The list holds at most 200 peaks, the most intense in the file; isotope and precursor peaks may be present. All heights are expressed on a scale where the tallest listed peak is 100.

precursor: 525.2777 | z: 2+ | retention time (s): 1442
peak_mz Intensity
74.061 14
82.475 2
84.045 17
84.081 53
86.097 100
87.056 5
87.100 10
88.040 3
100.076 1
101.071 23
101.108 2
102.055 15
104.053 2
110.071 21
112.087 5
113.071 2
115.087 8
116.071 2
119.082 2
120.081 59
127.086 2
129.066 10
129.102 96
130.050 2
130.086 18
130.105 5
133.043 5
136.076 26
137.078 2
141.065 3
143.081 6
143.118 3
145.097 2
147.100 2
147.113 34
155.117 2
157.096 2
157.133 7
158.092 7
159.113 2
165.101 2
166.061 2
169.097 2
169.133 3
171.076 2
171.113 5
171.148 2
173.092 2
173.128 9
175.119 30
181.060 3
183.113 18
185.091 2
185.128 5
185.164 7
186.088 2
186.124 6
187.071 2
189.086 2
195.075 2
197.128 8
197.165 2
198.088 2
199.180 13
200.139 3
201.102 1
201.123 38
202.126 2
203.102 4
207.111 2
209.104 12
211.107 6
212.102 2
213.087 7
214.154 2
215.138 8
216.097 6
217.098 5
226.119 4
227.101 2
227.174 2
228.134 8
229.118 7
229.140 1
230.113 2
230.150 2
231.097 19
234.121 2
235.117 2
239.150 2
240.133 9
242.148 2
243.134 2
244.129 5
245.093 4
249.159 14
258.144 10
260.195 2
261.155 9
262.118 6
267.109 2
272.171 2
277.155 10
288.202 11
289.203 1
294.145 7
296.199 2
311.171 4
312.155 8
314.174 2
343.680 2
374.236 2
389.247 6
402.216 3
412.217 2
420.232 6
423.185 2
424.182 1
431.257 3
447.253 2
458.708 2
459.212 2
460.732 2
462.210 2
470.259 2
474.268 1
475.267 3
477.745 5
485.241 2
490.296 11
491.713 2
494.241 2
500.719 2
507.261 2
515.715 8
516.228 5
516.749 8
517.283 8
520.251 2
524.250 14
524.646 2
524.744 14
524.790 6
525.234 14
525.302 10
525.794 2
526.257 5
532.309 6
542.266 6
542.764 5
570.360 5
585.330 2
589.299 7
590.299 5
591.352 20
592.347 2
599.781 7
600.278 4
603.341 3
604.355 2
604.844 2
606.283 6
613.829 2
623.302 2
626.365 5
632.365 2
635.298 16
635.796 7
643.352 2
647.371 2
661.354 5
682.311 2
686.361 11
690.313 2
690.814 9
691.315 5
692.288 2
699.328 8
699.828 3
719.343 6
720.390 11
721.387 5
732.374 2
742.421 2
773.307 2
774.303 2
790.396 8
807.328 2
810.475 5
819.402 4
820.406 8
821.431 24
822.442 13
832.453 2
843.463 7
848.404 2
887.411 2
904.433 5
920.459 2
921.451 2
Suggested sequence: EVTETTTLR, 99%
Mods: none
Error: +0.8 ppm
Bond coverage: 7 of 8
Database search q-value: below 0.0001
Stretches of unproven order: E1-V2
Explained peaks: 74.061: T immonium; 84.045: E-H2O immonium; 86.097: L/I immonium; 87.100: L/I immonium 13C; 102.055: a1; 112.087: R-NH3 immonium; 158.092: y1-NH3; 175.119: y1; 201.123: a2; 202.126: a2 13C; 211.107: b2-H2O; 229.118: b2; 288.202: y2; 289.203: y2 13C; 312.155: b3-H2O; 389.247: y3; 402.216: y7-H2O++; 459.212: b4; 490.296: y4; 591.352: y5; 720.390: y6; 721.387: y6 13C; 821.431: y7; 822.442: y7 13C

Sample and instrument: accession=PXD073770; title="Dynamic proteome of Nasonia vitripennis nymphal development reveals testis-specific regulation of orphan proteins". Taxonomy: Nasonia vitripennis. Enzyme: trypsin. Note that the instrument was Q Exactive HF.